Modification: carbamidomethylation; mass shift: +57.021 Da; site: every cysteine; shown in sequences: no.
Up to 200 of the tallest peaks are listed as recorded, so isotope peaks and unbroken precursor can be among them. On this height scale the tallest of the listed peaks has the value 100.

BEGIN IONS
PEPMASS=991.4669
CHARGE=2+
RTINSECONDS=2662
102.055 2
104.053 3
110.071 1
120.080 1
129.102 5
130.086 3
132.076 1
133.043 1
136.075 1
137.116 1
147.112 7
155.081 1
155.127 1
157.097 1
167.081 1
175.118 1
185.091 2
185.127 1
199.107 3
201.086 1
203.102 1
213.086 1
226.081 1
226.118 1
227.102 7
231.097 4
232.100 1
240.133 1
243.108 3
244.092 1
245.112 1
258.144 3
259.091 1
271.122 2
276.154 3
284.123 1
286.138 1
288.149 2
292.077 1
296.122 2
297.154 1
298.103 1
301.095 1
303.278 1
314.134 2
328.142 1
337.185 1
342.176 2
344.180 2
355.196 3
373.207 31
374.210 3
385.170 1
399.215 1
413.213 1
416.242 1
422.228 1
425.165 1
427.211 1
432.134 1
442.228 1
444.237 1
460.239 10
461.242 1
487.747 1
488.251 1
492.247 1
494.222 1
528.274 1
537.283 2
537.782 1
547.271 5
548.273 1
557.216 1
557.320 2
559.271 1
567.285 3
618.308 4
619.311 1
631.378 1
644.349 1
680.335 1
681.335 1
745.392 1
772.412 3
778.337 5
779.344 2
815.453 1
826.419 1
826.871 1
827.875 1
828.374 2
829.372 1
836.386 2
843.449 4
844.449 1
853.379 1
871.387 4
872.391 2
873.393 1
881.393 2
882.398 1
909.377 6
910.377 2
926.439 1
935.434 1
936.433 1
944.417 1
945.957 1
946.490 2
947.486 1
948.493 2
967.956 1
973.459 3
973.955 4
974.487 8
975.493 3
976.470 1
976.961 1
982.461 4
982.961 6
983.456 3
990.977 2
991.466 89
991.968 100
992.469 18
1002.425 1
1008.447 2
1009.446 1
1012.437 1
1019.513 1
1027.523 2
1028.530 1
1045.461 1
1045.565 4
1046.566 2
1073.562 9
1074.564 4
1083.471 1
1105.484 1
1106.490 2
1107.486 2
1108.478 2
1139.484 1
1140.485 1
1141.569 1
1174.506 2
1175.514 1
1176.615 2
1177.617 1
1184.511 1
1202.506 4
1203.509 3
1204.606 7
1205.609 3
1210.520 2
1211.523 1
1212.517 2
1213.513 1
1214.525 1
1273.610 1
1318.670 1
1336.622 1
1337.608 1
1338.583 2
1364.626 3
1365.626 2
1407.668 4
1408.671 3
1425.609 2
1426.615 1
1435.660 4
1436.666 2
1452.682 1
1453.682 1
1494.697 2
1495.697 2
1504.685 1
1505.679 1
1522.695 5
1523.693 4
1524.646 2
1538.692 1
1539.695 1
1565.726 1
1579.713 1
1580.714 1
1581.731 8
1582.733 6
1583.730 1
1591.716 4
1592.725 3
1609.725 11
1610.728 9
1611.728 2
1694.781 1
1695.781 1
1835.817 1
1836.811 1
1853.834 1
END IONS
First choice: MRGVLSQAMVMCASSPEK [99%]
Calculated monoisotopic mass: 1980.9253 Da
Precursor error: -3.1 ppm
Share of listed intensity explained: 80%
From protein: Aminoacyl tRNA synthase complex-interacting multifunctional protein 1 (AIMP1, Q12904)
Residues: 218-235
Taxon: Homo sapiens
Measured neutral mass: 1980.919 Da
Peaks accounted for: 102.055 imm(E), 104.053 imm(M), 129.102 y1-H2O, 130.086 y1-NH3, 133.043 imm(C(cam)), 147.112 y1, 157.097 internal GV, 167.081 internal SP-H2O, 185.091 internal SP, 199.107 internal PE-CO, 227.102 internal PE, 258.144 y2-H2O, 271.122 b2-NH3, 276.154 y2, 288.149 b2, 292.077 internal MC, 296.122 internal SPE-H2O, 314.134 internal SPE, 328.142 b3-NH3, 355.196 y3-H2O, 373.207 y3, 374.210 y3 isotope, 416.242 a4, 427.211 b4-NH3, 442.228 y4-H2O, 444.237 b4, 460.239 y4, 461.242 y4 isotope, 487.747 b9^2, 488.251 b9^2 isotope, 528.274 b10-H2O^2, 537.283 b10^2, 537.782 b10^2 isotope, 547.271 y5, 548.273 y5 isotope, 557.320 b5, 618.308 y6, 619.311 y6 isotope, 644.349 b6, 772.412 b7, 778.337 y7, 779.344 y7 isotope, 815.453 a8, 826.419 b8-NH3, 843.449 b8, 844.449 b8 isotope, 909.377 y8, 910.377 y8 isotope, 946.490 a9, 947.486 a9 isotope, 974.487 b9, 975.493 b9 isotope, 982.461 parent-H2O^2, 982.961 parent-NH3^2, 983.456 parent-NH3^2 isotope, 991.466 parent^2, 991.968 parent^2 isotope, 992.469 parent^2 2nd isotope, 1008.447 y9, 1009.446 y9 isotope, 1045.565 a10, 1046.566 a10 isotope, 1073.562 b10, 1074.564 b10 isotope, 1139.484 y10, 1140.485 y10 isotope, 1204.606 b11, 1205.609 b11 isotope, 1210.520 y11, 1211.523 y11 isotope, 1338.583 y12, 1364.626 b12, 1365.626 b12 isotope, 1407.668 a13, 1408.671 a13 isotope, 1425.609 y13, 1426.615 y13 isotope, 1435.660 b13, 1436.666 b13 isotope, 1494.697 a14, 1495.697 a14 isotope, 1504.685 b14-H2O, 1505.679 b14-H2O isotope, 1522.695 b14, 1523.693 b14 isotope, 1538.692 y14, 1581.731 a15, 1582.733 a15 isotope, 1583.730 a15 2nd isotope, 1591.716 b15-H2O, 1592.725 b15-H2O isotope, 1609.725 b15, 1610.728 b15 isotope, 1611.728 b15 2nd isotope, 1694.781 y16, 1695.781 y16 isotope, 1835.817 b17, 1836.811 b17 isotope

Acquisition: Derived from Homo sapiens. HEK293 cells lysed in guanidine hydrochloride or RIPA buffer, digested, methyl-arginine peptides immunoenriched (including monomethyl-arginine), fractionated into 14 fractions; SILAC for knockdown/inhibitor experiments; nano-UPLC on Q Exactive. Recorded for this sample: strain: HEK293; material: cells; extract: total proteome; method: SILAC labelling; fraction: 05. Digestion protease: trypsin. Which fragmentation method? HCD.